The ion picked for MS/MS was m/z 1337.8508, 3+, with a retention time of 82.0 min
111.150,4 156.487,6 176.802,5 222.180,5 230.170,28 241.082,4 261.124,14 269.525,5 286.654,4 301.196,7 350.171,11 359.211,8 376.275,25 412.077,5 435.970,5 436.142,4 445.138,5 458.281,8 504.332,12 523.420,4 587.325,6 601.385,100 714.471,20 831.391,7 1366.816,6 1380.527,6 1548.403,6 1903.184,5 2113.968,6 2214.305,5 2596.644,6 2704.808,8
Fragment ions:
376.275  y1 +K[TMT6plex]
504.332  y2 +Q
601.385  y3 +P
301.196  y3^2
714.471  y4 +I
359.211  b1 +[TMT6plex]-E
458.281  b2 +V
587.325  b3 +E
831.391  b5 +ED
412.077  EDS[Phospho] internal
230.170  intact tag
Rank 1: [TMT6plex]-EVEEDS[Phospho]EDEEMSEDEEDDS[Phospho]S[Phospho]GEEVVIPQK[TMT6plex], 0.25; [TMT6plex]-EVEEDS[Phospho]EDEEMS[Phospho]EDEEDDS[Phospho]SGEEVVIPQK[TMT6plex], 0.25; [TMT6plex]-EVEEDS[Phospho]EDEEMS[Phospho]EDEEDDSS[Phospho]GEEVVIPQK[TMT6plex], 0.25; [TMT6plex]-EVEEDSEDEEMS[Phospho]EDEEDDS[Phospho]S[Phospho]GEEVVIPQK[TMT6plex], 0.05
From protein: Nucleolin (NCL, P19338)
Observed mass: 4010.531 Da

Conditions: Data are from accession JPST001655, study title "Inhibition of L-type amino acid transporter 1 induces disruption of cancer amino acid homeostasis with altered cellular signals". The material is from Homo sapiens. Tryptic phosphopeptides enriched by Fe(III)-IMAC, TMT 10-plex labeled, mixed, high pH C18 fractionated; nano LC-MS/MS on Q Exactive, MS2-based TMT quantitation. Experimental condition: material: biliary tract cancer cells; strain: KKU-100; time: 15 min; extract: Fe(III)-IMAC phosphopeptide enrichment. Proteins were digested with trypsin. The instrument in this experiment was Q Exactive.